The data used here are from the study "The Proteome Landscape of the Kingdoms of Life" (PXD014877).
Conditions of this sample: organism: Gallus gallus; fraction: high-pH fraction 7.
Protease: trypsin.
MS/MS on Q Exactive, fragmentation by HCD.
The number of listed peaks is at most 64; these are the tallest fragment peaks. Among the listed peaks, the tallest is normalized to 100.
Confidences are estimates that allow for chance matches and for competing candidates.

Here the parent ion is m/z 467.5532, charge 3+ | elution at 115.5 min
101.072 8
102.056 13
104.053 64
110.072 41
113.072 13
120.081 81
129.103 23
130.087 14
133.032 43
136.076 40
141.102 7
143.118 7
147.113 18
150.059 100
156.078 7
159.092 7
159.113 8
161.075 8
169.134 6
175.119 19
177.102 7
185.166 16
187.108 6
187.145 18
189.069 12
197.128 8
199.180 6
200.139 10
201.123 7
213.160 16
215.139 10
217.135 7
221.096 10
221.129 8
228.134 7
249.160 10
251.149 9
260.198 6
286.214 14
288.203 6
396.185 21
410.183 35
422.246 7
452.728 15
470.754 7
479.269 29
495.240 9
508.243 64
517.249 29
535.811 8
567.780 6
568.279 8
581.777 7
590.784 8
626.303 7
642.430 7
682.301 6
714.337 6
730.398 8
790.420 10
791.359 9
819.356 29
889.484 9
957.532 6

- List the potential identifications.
  GMLHQDHITFAM - very high

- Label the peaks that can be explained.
  - y(1), 150.059
- F immonium, 120.081
- b(9)-H2O^2, 508.243
- M immonium, 104.053
- H immonium, 110.072
- b(7)^2, 410.183
- b(7), 819.356
- b(9)^2, 517.249
- internal-IT-CO, 187.145
- b(2), 189.069
- internal-IT, 215.139
- y(2), 221.096
- a(7), 791.359
- internal-LH, 251.149
- Q immonium, 101.072
- internal-IT-H2O, 197.128
- a(2), 161.075
- b(10)^2, 590.784
- b(11)^2, 626.303
- b(10)-H2O^2, 581.777
- b(6), 682.301

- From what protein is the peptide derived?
  Cytoplasmic dynein 1 heavy chain 1 (DYNC1H1, Q14204, Homo sapiens), residues 3874 to 3885; the same sequence is also encoded elsewhere (other genes: 24).

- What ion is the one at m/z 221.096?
  m/z 221.096 = y(2); the last 2 residues (AM), charge 1+.

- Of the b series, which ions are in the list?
  b2, b6, b7, b9, b10 and b11.